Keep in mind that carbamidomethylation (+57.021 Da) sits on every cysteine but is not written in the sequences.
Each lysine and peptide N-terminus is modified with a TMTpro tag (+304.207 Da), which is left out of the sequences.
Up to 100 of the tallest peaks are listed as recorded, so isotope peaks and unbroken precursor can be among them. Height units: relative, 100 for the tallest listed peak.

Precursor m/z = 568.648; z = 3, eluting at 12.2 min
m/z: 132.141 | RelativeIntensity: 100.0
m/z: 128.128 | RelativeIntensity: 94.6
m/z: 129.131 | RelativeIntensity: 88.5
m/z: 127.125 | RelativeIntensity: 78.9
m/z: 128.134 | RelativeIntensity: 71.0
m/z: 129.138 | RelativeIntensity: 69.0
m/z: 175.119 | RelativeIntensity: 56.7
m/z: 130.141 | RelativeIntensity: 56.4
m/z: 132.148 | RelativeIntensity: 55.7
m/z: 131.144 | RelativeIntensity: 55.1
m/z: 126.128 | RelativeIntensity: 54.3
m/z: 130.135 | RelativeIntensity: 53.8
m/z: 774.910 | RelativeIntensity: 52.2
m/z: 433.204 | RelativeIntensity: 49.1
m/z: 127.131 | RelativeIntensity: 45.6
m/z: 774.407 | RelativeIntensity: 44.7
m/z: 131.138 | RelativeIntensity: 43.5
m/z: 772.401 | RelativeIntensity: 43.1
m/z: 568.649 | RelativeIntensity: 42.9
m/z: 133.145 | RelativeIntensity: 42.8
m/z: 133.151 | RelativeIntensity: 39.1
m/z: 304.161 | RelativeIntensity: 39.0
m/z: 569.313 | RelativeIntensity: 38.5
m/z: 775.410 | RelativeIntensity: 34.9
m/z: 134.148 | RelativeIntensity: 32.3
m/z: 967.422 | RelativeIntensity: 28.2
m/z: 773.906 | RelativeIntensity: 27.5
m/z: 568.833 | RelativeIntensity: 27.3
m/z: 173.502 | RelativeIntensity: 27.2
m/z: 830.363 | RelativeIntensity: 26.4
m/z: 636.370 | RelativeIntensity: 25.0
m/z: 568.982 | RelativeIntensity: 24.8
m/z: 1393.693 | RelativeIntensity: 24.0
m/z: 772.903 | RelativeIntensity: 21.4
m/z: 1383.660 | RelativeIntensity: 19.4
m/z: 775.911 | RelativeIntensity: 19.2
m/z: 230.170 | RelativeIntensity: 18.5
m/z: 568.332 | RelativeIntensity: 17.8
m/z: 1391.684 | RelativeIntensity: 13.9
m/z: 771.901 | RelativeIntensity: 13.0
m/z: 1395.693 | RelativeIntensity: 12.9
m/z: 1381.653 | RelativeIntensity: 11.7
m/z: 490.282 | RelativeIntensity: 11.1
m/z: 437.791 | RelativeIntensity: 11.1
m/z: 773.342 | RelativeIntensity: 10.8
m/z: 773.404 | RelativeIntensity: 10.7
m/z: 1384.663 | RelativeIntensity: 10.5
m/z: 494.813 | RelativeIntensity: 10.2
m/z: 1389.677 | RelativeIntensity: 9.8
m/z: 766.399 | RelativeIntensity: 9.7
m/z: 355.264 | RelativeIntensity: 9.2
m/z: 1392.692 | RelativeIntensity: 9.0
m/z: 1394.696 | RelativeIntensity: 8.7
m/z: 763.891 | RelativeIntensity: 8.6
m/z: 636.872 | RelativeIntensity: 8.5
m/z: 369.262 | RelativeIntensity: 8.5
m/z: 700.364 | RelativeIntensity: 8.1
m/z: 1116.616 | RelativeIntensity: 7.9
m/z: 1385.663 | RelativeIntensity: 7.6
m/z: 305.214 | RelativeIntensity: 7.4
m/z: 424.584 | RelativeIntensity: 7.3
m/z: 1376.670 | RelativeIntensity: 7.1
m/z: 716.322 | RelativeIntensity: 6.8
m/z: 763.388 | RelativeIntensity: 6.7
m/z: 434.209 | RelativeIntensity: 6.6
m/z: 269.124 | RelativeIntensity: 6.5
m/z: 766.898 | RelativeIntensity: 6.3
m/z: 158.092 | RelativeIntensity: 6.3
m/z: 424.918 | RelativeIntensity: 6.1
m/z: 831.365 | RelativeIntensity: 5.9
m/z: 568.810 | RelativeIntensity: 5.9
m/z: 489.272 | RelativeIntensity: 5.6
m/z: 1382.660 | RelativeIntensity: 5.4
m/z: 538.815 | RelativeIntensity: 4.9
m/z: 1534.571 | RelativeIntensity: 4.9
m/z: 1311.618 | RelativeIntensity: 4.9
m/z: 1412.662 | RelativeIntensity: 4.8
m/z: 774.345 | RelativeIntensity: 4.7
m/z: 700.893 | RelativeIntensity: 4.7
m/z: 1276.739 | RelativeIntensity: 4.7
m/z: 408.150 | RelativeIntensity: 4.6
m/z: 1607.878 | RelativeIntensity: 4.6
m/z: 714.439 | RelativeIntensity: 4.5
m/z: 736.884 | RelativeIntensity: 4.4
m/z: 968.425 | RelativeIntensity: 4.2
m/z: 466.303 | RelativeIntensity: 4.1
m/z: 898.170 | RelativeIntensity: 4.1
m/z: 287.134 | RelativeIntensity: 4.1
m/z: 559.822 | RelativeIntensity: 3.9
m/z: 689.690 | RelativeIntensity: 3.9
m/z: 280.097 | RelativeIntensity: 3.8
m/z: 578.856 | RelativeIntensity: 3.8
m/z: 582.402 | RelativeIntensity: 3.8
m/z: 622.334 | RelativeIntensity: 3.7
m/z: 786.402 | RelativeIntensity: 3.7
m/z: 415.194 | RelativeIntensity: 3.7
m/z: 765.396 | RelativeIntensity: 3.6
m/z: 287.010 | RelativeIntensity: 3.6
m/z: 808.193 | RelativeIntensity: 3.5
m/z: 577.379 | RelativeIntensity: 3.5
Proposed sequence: KHGGPADEER
Certainty: 99%
Monoisotopic mass: 1702.9248 Da
Bonds covered: 8 of 9
Measured neutral mass: 1702.922 Da
Order taken from the database: P5-A6
What each peak is: 126.128 -> reporter ion, 127.125 -> reporter ion, 127.131 -> reporter ion, 128.128 -> reporter ion, 128.134 -> reporter ion, 129.131 -> reporter ion, 129.138 -> reporter ion, 130.135 -> reporter ion, 130.141 -> reporter ion, 131.138 -> reporter ion, 131.144 -> reporter ion, 132.141 -> reporter ion, 132.148 -> reporter ion, 133.145 -> reporter ion, 133.151 -> reporter ion, 134.148 -> reporter ion, 158.092 -> y1-NH3+, 175.119 -> y1+, 287.134 -> y2-NH3+, 304.161 -> y2+, 305.214 -> tag ion, 369.262 -> b1++, 415.194 -> y3-H2O+, 433.204 -> y3+, 434.209 -> y3+ 13C, 437.791 -> b2++, 466.303 -> b3++, 494.813 -> b4++, 568.649 -> p+++, 568.982 -> p+++ 13C, 569.313 -> p+++ 13C2, 578.856 -> b6++, 636.370 -> b7++, 636.872 -> b7++ 13C, 700.893 -> b8++, 716.322 -> y6+, 773.342 -> y7+, 774.345 -> y7+ 13C, 830.363 -> y8+, 831.365 -> y8+ 13C, 967.422 -> y9+, 968.425 -> y9+ 13C

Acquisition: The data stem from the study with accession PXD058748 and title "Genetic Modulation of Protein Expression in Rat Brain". Material from Rattus norvegicus was analysed. Protein cleavage by trypsin. Fragmentation by HCD; spectra measured on Orbitrap Fusion.